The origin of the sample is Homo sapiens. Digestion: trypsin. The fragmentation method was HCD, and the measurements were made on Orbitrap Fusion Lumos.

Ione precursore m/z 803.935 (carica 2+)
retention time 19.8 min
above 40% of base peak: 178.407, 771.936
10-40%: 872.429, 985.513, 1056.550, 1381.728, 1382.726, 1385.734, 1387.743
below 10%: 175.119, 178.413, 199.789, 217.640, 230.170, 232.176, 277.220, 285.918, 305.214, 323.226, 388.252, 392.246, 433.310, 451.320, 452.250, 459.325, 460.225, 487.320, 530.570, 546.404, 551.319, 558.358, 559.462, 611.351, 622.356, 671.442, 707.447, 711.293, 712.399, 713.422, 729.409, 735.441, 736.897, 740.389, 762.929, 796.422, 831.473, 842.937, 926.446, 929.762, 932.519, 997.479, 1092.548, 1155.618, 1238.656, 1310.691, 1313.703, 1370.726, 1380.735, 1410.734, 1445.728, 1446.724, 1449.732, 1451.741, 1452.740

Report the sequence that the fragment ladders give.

Precursor at m/z 803.935 and 2+, hence neutral mass 1605.855 Da.

Reading the y ions from the C-terminus, with water plus a proton (19.018) as the start:
y1 451.320: +432.302 = K(+304.21)
y2 611.351: +160.031 = C(+57.02)
y3 712.399: +101.048 = T
y4 872.429: +160.030 = C(+57.02)
y5 985.513: +113.084 = L/I
y6 1056.550: +71.037 = A
y7 1155.618: +99.068 = V
The gap from the last y ion to the whole peptide (MH+) is 451.24, which corresponds to M(+15.99) with the terminal +304.21

b series | from N-terminus | start H+ (1.007):
b1 452.250: +451.243 = M(+15.99) with the terminal +304.21
b2 551.319: +99.069 = V
b3 622.356: +71.037 = A
b4 735.441: +113.085 = L/I

The peptide that matches is [+304.2071]-M[+15.9949]VALC[+57.0215]TC[+57.0215]K[+304.2071], with a calculated mass of 1605.854 Da. The mass differences alone cannot distinguish L from I.

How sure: 99%
Explained peaks: 305.21: cleaved tag, 433.31: y(1)-H2O, 451.32: y(1), 452.25: b(1), 487.32: b(2)-CH4SO, 551.32: b(2), 558.36: b(3)-CH4SO, 611.35: y(2), 622.36: b(3), 671.44: b(4)-CH4SO, 707.45: a(4), 712.40: y(3), 735.44: b(4), 771.94: p-CH4SO++, 831.47: b(5)-CH4SO, 872.43: y(4), 932.52: b(6)-CH4SO, 985.51: y(5), 1056.55: y(6), 1092.55: b(7)-CH4SO, 1155.62: y(7)